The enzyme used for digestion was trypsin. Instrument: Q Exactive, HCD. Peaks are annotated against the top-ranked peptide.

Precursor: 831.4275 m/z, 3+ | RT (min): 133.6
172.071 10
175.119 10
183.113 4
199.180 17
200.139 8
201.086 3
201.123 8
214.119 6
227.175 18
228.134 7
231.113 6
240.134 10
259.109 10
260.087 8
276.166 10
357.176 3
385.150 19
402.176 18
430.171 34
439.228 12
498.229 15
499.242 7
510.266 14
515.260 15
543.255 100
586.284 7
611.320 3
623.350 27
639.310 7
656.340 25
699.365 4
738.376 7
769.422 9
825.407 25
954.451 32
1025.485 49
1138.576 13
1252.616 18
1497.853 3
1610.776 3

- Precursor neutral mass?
  It comes to 2491.261 Da, via (m/z − 1.00728) × 3.

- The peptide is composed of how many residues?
  Residue count: 23.

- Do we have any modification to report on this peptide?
  Yes, this peptide carries cyclisation to pyroglutamate on the N-terminus.

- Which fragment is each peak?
  b5 543.255 | y9 1025.485 | b4 430.171 | y8 954.451 | y5 623.350 | y7 825.407 | b6 656.340 | y11 1252.616 | int(IL) 227.175 | a4 402.176 | int(IL-CO) 199.180 | a5 515.260 | y4 510.266 | y10 1138.576 | y3 439.228 | int(GN) 172.071 | b2 259.109 | y1 175.119 | y2 276.166 | b7 769.422 | int(NI-CO) 200.139 | int(SGD) 260.087 | int(LS) 201.123 | b6-NH3 639.310 | int(NI) 228.134 | y6 738.376 | a2 231.113 | int(VN) 214.119 | int(LS-H2O) 183.113 | y15 1610.776 | int(AE) 201.086

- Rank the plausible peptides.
  (pyro)-QFGNILILSGDVNLAESDLAYTR (confidence 0.99)

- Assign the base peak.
  At m/z 543.255 the ion is b5, which denotes the first 5 residues (QFGNI), charge 1+.

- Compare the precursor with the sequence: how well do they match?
  The deviation from the calculated m/z of 831.4271 is +0.5 ppm.